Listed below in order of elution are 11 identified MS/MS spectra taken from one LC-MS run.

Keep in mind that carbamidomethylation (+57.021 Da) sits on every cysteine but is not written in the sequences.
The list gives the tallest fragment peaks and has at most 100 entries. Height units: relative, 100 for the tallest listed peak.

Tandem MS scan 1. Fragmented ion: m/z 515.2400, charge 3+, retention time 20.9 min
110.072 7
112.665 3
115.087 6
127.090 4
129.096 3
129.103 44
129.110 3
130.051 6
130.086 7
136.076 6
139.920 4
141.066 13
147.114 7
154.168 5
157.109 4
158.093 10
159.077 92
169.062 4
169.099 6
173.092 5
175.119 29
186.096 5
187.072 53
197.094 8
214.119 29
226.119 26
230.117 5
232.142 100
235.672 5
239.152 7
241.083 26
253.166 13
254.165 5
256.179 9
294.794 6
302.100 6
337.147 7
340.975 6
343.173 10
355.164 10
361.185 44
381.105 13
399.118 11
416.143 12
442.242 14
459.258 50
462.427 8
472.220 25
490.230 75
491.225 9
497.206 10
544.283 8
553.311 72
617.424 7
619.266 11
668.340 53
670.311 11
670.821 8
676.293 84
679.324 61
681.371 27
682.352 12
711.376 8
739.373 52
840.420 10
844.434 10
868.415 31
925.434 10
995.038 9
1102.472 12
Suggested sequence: DAVRPEAEGEEEGR (prob. 99%)
Explained intensity: 58%
Protein: Aspartate--tRNA ligase, cytoplasmic (DARS1, P14868)
Residues: 158-171
Precursor neutral mass: 1542.698 Da
Order taken from the database: D1-A2, V3-R4, P5-E6
Identified fragments:
y_1-H2O+ 157.109
y_1-NH3+ 158.093
a_2+ 159.077
b_2-H2O+ 169.062
y_1+ 175.119
b_2+ 187.072
y_2+ 232.142
internal VR 256.179
y_3-H2O+ 343.173
y_3+ 361.185
b_4+ 442.242
y_4-H2O+ 472.220
y_4+ 490.230
y_5+ 619.266
b_6+ 668.340
y_12-H2O++ 670.311
y_6+ 676.293
y_12++ 679.324
b_7+ 739.373
a_8+ 840.420
b_8+ 868.415
b_9+ 925.434
y_10+ 1102.472

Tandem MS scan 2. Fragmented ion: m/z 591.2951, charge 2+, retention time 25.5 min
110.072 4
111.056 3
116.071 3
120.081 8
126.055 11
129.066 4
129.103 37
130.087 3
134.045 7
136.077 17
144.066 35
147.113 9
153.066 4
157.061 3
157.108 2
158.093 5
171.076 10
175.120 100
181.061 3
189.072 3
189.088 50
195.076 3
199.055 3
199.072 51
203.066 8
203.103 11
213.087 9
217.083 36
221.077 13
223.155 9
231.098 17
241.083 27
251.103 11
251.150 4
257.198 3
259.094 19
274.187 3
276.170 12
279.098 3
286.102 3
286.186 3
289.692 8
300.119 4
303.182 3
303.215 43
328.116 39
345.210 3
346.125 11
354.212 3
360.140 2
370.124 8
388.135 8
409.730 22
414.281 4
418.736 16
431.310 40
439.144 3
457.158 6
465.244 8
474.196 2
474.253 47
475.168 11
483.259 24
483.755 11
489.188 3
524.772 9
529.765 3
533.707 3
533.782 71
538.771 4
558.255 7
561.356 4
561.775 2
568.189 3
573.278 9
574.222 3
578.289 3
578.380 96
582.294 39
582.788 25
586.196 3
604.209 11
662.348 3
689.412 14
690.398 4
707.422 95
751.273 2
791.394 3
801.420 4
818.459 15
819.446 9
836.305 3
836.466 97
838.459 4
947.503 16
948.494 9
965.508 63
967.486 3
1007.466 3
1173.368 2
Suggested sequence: DTEEEFKKR (prob. 99%)
Explained intensity: 79%
Protein: Arginine--tRNA ligase, cytoplasmic (RARS1, P54136)
Residues: 281-289
Precursor neutral mass: 1180.576 Da
Order taken from the database: none
Identified fragments:
imm(F) 120.081
y_1-H2O+ 157.108
y_1-NH3+ 158.093
y_1+ 175.120
a_2+ 189.088
b_2-H2O+ 199.072
internal TE-CO 203.103
internal TE-H2O 213.087
b_2+ 217.083
internal TE 231.098
internal EE-H2O 241.083
internal KK 257.198
internal EE 259.094
internal FK 276.170
y_2-NH3+ 286.186
y_4++ 289.692
y_2+ 303.215
b_3-H2O+ 328.116
y_5-H2O++ 345.210
b_3+ 346.125
y_5++ 354.212
internal TEE 360.140
internal EEE-H2O 370.124
internal EEE 388.135
y_6-H2O++ 409.730
y_3-NH3+ 414.281
y_6++ 418.736
y_3+ 431.310
b_4-H2O+ 457.158
y_7-H2O++ 474.253
b_4+ 475.168
y_7++ 483.259
y_8-H2O++ 524.772
y_8++ 533.782
y_4-NH3+ 561.356
y_4+ 578.380
prec-H2O++ 582.294
prec-NH3++ 582.788
b_5-H2O+ 586.196
b_5+ 604.209
y_5-H2O+ 689.412
y_5-NH3+ 690.398
y_5+ 707.422
b_6+ 751.273
y_6-H2O+ 818.459
y_6-NH3+ 819.446
y_6+ 836.466
y_7-H2O+ 947.503
y_7+ 965.508
b_8+ 1007.466

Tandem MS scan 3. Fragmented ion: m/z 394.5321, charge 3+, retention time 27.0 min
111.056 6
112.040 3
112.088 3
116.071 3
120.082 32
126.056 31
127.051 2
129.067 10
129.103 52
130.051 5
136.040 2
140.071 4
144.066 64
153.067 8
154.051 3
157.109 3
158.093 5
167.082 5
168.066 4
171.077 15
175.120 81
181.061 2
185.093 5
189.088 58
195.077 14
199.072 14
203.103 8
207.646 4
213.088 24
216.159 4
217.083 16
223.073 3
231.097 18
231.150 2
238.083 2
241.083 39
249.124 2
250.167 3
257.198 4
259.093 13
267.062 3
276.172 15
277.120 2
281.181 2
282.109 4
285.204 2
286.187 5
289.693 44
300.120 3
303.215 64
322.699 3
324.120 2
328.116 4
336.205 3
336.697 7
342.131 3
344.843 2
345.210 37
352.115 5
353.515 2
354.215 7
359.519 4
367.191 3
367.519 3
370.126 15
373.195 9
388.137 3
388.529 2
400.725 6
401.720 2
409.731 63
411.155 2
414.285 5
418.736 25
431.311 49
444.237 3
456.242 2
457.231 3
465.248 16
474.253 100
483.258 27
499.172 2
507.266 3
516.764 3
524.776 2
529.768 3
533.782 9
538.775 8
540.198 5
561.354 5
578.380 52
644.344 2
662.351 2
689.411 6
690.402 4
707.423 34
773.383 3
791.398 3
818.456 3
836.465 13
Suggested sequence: DTEEEFKKR (prob. 99%)
Explained intensity: 71%
Protein: Arginine--tRNA ligase, cytoplasmic (RARS1, P54136)
Residues: 281-289
Precursor neutral mass: 1180.574 Da
Order taken from the database: none
Identified fragments:
imm(R-NH3) 112.088
imm(F) 120.082
y_1-H2O+ 157.109
y_1-NH3+ 158.093
y_1+ 175.120
a_2+ 189.088
b_2-H2O+ 199.072
internal TE-CO 203.103
y_3-NH3++ 207.646
internal TE-H2O 213.088
y_3++ 216.159
b_2+ 217.083
internal TE 231.097
internal EE-H2O 241.083
internal EF-CO 249.124
internal KK 257.198
internal EE 259.093
internal FK 276.172
internal EF 277.120
y_4-NH3++ 281.181
y_2-H2O+ 285.204
y_2-NH3+ 286.187
y_4++ 289.693
y_2+ 303.215
b_3-H2O+ 328.116
y_5-H2O++ 345.210
y_5++ 354.215
internal EEE-H2O 370.126
internal EEE 388.137
prec-H2O+++ 388.529
y_6-H2O++ 409.731
y_3-NH3+ 414.285
y_6++ 418.736
y_3+ 431.311
y_7-H2O++ 474.253
y_7++ 483.258
y_8-H2O++ 524.776
y_8++ 533.782
y_4-NH3+ 561.354
y_4+ 578.380
y_5-H2O+ 689.411
y_5-NH3+ 690.402
y_5+ 707.423
y_6-H2O+ 818.456
y_6+ 836.465

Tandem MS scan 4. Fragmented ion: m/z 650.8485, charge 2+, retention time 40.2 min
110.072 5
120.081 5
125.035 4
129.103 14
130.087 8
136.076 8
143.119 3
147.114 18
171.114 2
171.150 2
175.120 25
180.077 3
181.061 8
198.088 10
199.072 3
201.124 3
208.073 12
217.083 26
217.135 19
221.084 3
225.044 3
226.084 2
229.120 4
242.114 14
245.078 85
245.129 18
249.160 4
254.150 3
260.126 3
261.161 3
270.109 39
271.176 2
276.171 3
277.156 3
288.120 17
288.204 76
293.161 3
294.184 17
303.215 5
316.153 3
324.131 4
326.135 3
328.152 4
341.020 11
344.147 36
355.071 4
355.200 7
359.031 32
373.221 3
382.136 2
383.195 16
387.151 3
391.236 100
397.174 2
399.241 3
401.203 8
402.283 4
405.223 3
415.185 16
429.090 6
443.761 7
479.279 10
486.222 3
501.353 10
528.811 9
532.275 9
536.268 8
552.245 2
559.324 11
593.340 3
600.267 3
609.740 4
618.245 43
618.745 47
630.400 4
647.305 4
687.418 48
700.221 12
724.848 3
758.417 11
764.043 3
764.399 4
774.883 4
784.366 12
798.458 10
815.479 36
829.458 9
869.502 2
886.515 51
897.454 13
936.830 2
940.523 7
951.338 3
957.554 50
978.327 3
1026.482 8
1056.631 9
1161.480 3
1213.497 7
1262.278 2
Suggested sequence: DEVAAQGEVVRK (prob. 99%)
Explained intensity: 38%
Protein: Bifunctional glutamate/proline--tRNA ligase (EPRS1, P07814)
Residues: 828-839
Precursor neutral mass: 1299.682 Da
Order taken from the database: none
Identified fragments:
y_1-H2O+ 129.103
y_1-NH3+ 130.087
y_1+ 147.114
a_2+ 217.083
b_2+ 245.078
y_2+ 303.215
a_3+ 316.153
b_3-H2O+ 326.135
b_3+ 344.147
b_4-H2O+ 397.174
y_7-H2O++ 399.241
y_3+ 402.283
b_4+ 415.185
y_8++ 443.761
y_9++ 479.279
b_5+ 486.222
y_4+ 501.353
y_10++ 528.811
y_11++ 593.340
y_5+ 630.400
y_6+ 687.418
y_7-NH3+ 798.458
y_7+ 815.479
y_8+ 886.515
y_9-NH3+ 940.523
y_9+ 957.554
y_10+ 1056.631

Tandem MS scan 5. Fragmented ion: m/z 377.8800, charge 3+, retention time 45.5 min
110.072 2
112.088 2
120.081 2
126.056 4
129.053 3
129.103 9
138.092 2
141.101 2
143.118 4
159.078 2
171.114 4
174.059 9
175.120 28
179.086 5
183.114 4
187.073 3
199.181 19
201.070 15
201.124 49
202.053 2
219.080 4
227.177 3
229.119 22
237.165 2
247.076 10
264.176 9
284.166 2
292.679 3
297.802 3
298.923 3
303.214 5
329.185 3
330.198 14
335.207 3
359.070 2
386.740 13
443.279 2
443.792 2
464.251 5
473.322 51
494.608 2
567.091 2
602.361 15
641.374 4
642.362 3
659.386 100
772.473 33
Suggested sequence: MDLLGEGLKR (prob. 99%)
Explained intensity: 81%
Protein: Arginine--tRNA ligase, cytoplasmic (RARS1, P54136)
Residues: 463-472
Precursor neutral mass: 1130.618 Da
Order taken from the database: M1-D2, G7-L8
Identified fragments:
imm(R-NH3) 112.088
internal LG-CO 143.118
internal GE-CO 159.078
internal LG 171.114
y_1+ 175.120
internal GE 187.073
internal LL-CO 199.181
internal DL-CO 201.124
a_2+ 219.080
internal LL 227.177
internal DL 229.119
y_4++ 237.165
b_2+ 247.076
y_5-H2O++ 292.679
y_2+ 303.214
y_6++ 330.198
y_7++ 386.740
y_8++ 443.279
y_4+ 473.322
y_5+ 602.361
y_6-H2O+ 641.374
y_6-NH3+ 642.362
y_6+ 659.386
y_7+ 772.473

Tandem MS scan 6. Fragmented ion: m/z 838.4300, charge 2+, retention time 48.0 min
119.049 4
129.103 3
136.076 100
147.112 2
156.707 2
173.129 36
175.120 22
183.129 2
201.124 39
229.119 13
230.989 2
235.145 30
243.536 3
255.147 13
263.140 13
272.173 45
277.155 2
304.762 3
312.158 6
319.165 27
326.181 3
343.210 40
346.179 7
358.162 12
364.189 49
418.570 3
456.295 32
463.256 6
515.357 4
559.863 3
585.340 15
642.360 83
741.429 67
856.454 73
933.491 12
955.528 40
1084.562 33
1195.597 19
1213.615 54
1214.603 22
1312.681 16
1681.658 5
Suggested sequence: SLYVEEVDVGEIAPR (prob. 99%)
Explained intensity: 89%
Protein: Aminoacyl tRNA synthase complex-interacting multifunctional protein 1 (AIMP1, Q12904)
Residues: 173-187
Precursor neutral mass: 1674.845 Da
Order taken from the database: S1-L2
Identified fragments:
imm(Y) 136.076
a_2+ 173.129
y_1+ 175.120
b_2+ 201.124
internal VE 229.119
internal YV-CO 235.145
y_2-NH3+ 255.147
internal YV 263.140
y_2+ 272.173
internal LY 277.155
y_3-NH3+ 326.181
y_3+ 343.210
b_3-H2O+ 346.179
internal VEE 358.162
b_3+ 364.189
y_4+ 456.295
b_4+ 463.256
y_5+ 585.340
y_6+ 642.360
y_7+ 741.429
y_8+ 856.454
y_9+ 955.528
y_10+ 1084.562
y_11-H2O+ 1195.597
y_11+ 1213.615
y_12+ 1312.681

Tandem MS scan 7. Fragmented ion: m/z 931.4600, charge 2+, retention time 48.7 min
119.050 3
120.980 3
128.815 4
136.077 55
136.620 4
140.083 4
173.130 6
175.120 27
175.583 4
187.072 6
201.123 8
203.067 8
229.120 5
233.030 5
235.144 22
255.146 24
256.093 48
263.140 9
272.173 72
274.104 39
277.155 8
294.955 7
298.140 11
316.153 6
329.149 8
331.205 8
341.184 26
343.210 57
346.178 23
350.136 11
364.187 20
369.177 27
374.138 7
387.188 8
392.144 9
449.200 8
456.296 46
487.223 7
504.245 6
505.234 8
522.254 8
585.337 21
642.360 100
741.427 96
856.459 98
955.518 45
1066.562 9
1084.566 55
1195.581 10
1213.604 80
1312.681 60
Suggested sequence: ADSLYVEEVDVGEIAPR (prob. 90%)
Explained intensity: 88%
Protein: Aminoacyl tRNA synthase complex-interacting multifunctional protein 1 (AIMP1, Q12904)
Residues: 171-187
Precursor neutral mass: 1860.905 Da
Order taken from the database: A1-D2
Identified fragments:
imm(Y) 136.077
internal SL-CO 173.130
y_1+ 175.120
b_2+ 187.072
internal SL 201.123
internal DS 203.067
internal VE 229.120
internal YV-CO 235.144
y_2-NH3+ 255.146
b_3-H2O+ 256.093
internal YV 263.140
y_2+ 272.173
b_3+ 274.104
internal LY 277.155
internal DSL-H2O 298.140
internal DSL 316.153
y_3+ 343.210
internal SLY-H2O 346.178
internal SLY 364.187
b_4-H2O+ 369.177
b_4+ 387.188
y_4+ 456.296
y_5+ 585.337
y_6+ 642.360
y_7+ 741.427
y_8+ 856.459
y_9+ 955.518
y_10-H2O+ 1066.562
y_10+ 1084.566
y_11+ 1213.604
y_12+ 1312.681

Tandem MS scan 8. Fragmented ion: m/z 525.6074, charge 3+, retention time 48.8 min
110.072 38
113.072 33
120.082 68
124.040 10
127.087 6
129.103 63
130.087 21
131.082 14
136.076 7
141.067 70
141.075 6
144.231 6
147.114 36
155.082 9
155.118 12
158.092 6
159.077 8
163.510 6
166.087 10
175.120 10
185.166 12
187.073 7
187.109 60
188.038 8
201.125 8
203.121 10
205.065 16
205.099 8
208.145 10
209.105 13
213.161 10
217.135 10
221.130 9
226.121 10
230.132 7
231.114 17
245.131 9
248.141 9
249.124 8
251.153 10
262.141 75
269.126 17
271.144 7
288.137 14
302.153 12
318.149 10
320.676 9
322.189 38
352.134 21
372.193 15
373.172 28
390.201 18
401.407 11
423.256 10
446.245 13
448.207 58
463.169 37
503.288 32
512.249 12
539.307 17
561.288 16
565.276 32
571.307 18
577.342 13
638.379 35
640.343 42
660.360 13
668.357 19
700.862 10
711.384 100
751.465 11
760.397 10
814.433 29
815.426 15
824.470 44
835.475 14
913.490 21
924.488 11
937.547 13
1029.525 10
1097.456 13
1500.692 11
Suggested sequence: GTQFGM[+15.9949]LIAHLQDK (prob. 99%)
Explained intensity: 52%
Protein: Arginine--tRNA ligase, cytoplasmic (RARS1, P54136)
Residues: 242-255
Precursor neutral mass: 1573.800 Da
Order taken from the database: G1-T2, Q3-F4, G5-M6
Identified fragments:
imm(H) 110.072
imm(F) 120.082
y_1-H2O+ 129.103
y_1-NH3+ 130.087
a_2+ 131.082
b_2-H2O+ 141.067
y_1+ 147.114
b_2+ 159.077
internal GM[+15.9949] 205.065
internal FG 205.099
internal AH 209.105
internal HL 251.153
y_2+ 262.141
b_3-H2O+ 269.126
internal GM[+15.9949]L 318.149
y_5++ 320.676
internal IAH 322.189
internal FGM[+15.9949] 352.134
y_3-H2O+ 372.193
y_3-NH3+ 373.172
y_3+ 390.201
y_4+ 503.288
y_10-CH4SO++ 539.307
y_10++ 571.307
y_5+ 640.343
y_6+ 711.384
y_7+ 824.470
y_8+ 937.547

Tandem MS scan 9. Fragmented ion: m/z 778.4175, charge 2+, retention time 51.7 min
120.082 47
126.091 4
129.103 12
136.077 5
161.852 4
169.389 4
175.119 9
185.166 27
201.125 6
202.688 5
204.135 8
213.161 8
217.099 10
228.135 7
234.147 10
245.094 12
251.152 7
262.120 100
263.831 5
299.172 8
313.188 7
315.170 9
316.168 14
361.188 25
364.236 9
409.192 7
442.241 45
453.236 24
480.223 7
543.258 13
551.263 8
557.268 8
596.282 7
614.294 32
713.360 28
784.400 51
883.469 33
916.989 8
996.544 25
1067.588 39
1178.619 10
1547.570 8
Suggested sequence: FNVQALVAVGDHASK (prob. 99%)
Explained intensity: 77%
Protein: Aspartate--tRNA ligase, cytoplasmic (DARS1, P14868)
Residues: 85-99
Precursor neutral mass: 1554.820 Da
Order taken from the database: F1-N2, H12-A13, S14-K15
Identified fragments:
imm(F) 120.082
y_1-H2O+ 129.103
internal LV-CO 185.166
internal LV 213.161
internal VQ 228.135
y_2+ 234.147
b_2-NH3+ 245.094
b_2+ 262.120
internal VQA 299.172
internal QAL 313.188
b_3+ 361.188
y_4+ 442.241
b_5-NH3+ 543.258
y_5+ 557.268
y_6-H2O+ 596.282
y_6+ 614.294
y_7+ 713.360
y_8+ 784.400
y_9+ 883.469
y_10+ 996.544
y_11+ 1067.588
y_12-NH3+ 1178.619

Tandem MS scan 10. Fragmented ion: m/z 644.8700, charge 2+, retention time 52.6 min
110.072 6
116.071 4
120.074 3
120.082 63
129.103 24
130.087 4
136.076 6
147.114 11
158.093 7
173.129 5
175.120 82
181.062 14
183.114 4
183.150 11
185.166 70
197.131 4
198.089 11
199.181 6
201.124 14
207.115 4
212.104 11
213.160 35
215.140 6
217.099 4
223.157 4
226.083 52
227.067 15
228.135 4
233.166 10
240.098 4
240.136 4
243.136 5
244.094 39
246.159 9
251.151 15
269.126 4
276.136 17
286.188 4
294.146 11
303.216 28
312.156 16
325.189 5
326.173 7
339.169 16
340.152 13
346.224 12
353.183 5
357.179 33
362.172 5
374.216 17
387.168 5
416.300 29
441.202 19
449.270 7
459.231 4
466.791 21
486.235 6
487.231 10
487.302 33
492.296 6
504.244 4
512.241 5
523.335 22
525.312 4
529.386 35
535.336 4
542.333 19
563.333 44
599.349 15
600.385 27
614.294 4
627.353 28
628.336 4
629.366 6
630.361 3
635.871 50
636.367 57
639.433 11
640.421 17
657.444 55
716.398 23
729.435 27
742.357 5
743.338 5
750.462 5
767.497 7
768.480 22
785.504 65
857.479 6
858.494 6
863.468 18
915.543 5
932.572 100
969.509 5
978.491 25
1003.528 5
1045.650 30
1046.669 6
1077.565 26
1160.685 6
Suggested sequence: QDIFQQLLKR (prob. 90%)
Explained intensity: 53%
Protein: Methionine--tRNA ligase, cytoplasmic (MARS1, P56192)
Residues: 367-376
Precursor neutral mass: 1287.725 Da
Order taken from the database: none
Identified fragments:
imm(F) 120.082
y_1-NH3+ 158.093
y_1+ 175.120
b_2-H2O+ 226.083
b_2-NH3+ 227.067
b_2+ 244.094
internal FQ 276.136
y_2-NH3+ 286.188
y_2+ 303.216
b_3-H2O+ 339.169
b_3-NH3+ 340.152
b_3+ 357.179
y_3+ 416.300
y_7++ 466.791
b_4-H2O+ 486.235
b_4+ 504.244
y_8++ 523.335
y_4+ 529.386
b_5-H2O+ 614.294
prec-H2O++ 635.871
prec-NH3++ 636.367
y_5-NH3+ 640.421
y_5+ 657.444
b_6-H2O+ 742.357
b_6-NH3+ 743.338
y_6-NH3+ 768.480
y_6+ 785.504
y_7-NH3+ 915.543
y_7+ 932.572
b_8-NH3+ 969.509
y_8+ 1045.650
y_9+ 1160.685

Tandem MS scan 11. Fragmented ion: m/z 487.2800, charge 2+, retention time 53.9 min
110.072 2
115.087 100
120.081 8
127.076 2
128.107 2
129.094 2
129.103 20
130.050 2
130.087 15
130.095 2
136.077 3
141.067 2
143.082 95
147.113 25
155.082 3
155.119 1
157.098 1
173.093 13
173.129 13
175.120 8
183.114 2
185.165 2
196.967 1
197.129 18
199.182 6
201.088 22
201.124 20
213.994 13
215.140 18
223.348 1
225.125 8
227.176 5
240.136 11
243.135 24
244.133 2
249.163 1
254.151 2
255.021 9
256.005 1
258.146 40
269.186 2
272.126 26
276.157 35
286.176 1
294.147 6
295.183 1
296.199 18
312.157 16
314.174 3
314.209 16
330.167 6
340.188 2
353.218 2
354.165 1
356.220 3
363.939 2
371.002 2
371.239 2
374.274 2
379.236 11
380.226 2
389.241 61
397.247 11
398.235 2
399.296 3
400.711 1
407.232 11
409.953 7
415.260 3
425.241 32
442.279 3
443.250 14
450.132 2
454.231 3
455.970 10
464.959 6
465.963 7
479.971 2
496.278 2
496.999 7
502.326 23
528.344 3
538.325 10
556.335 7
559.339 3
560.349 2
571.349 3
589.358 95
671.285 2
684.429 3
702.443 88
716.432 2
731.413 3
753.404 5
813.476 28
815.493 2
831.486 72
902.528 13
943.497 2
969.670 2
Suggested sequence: AAELSLLEK (prob. 90%)
Explained intensity: 77%
Protein: Eukaryotic translation elongation factor 1 epsilon-1 (EEF1E1, O43324)
Residues: 4-12
Precursor neutral mass: 972.545 Da
Order taken from the database: none
Identified fragments:
a_2+ 115.087
y_1-H2O+ 129.103
y_1-NH3+ 130.087
b_2+ 143.082
y_1+ 147.113
internal AE-CO 173.093
internal LS-CO 173.129
internal LS-H2O 183.114
internal LL-CO 199.182
internal AE 201.088
internal LS 201.124
internal EL-CO 215.140
internal EL-H2O 225.125
internal LL 227.176
internal EL 243.135
a_3+ 244.133
y_2-H2O+ 258.146
b_3+ 272.126
y_2+ 276.157
y_5-H2O++ 286.176
y_5++ 295.183
internal LSL-H2O 296.199
internal ELS-H2O 312.157
internal AEL 314.174
internal LSL 314.209
internal ELS 330.167
internal LLE 356.220
y_3+ 389.241
y_8-NH3++ 443.250
b_5-H2O+ 454.231
y_4+ 502.326
y_5-H2O+ 571.349
y_5+ 589.358
y_6-H2O+ 684.429
y_6+ 702.443
y_7-H2O+ 813.476
y_7+ 831.486
y_8+ 902.528

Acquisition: Species: Homo sapiens. Peptides were fragmented with HCD.